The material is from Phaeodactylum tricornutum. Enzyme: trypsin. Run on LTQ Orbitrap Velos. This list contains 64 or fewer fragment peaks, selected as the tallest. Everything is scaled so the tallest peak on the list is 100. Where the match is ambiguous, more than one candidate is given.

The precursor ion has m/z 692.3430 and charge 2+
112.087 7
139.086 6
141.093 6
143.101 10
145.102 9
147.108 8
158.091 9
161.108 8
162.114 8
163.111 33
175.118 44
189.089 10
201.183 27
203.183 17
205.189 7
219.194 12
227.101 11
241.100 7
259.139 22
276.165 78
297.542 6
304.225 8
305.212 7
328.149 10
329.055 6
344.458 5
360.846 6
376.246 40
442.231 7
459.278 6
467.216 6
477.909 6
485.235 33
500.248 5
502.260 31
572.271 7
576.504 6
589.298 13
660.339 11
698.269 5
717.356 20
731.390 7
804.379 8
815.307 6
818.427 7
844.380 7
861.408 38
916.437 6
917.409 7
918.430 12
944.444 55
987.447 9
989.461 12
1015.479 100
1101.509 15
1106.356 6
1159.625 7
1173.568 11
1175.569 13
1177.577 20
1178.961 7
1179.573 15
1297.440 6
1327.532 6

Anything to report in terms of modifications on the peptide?
Yes. Modification entry: an iTRAQ 8-plex tag on the N-terminus and oxidation on M2.

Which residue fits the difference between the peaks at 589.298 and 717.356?
A residue mass of 128.059, that of glutamine (Q), matches the observed gap of 128.058.

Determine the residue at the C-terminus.
Residue: arginine (R).

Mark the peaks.
y1 +R at 175.118, y2 +T at 276.165, y4 +PE at 502.260, y5 +S at 589.298, y6 +Q at 717.356, y7 +S at 804.379, y8 +G at 861.408, b1 +[+304.2054]-A at 376.246, y1-NH3 at 158.091, y2-NH3 at 259.139, y4-NH3 at 485.235, y5-NH3 at 572.271, y8-NH3 at 844.380, y9-CH4SO at 944.444, b6-CH4SO at 818.427, prec-CH4SO 2+ at 660.339, internal PET at 328.149, imm R-NH3 at 112.087, whole tag at 305.212

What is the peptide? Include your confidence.
[+304.2054]-AM[+15.9949]GSQSPETR [confident]